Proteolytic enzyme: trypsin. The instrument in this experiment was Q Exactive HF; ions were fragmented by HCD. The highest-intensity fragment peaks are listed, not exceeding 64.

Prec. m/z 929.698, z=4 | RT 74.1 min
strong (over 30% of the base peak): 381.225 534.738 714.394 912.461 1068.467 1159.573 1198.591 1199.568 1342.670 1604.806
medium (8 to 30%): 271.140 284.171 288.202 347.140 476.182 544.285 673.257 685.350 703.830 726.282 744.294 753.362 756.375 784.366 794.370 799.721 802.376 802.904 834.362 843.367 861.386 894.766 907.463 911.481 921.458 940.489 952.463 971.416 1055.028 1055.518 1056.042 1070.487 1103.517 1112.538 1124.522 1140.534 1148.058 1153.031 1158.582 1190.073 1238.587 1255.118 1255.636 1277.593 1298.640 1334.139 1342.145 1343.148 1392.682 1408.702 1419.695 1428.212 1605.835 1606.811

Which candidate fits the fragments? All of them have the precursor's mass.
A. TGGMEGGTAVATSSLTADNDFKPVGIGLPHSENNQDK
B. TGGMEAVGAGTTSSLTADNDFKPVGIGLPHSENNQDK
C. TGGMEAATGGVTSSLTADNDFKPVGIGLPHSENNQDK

Option A. Matched b and y ions stand at 22 for A, 19 for B and 19 for C.

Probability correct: 0.99
Explained peaks: {"834.36": "y7", "971.42": "y8", "1068.47": "y9", "534.74": "y9 2+", "1238.59": "y11", "1408.70": "y13", "1604.81": "y15", "802.90": "y15 2+", "940.49": "y17 2+", "1055.03": "y19 2+", "1112.54": "y20 2+", "1148.06": "y21 2+", "1198.59": "y22 2+", "1255.12": "y23 2+", "1298.64": "y24 2+", "1342.15": "y25 2+", "1392.68": "y26 2+", "1428.21": "y27 2+", "952.46": "y27 3+", "347.14": "b4", "476.18": "b5", "861.39": "b10", "1103.52": "y20-H2O 2+", "1190.07": "y22-NH3 2+", "1419.70": "y27-NH3 2+", "673.26": "b8-H2O", "744.29": "b9-H2O", "843.37": "b10-H2O"}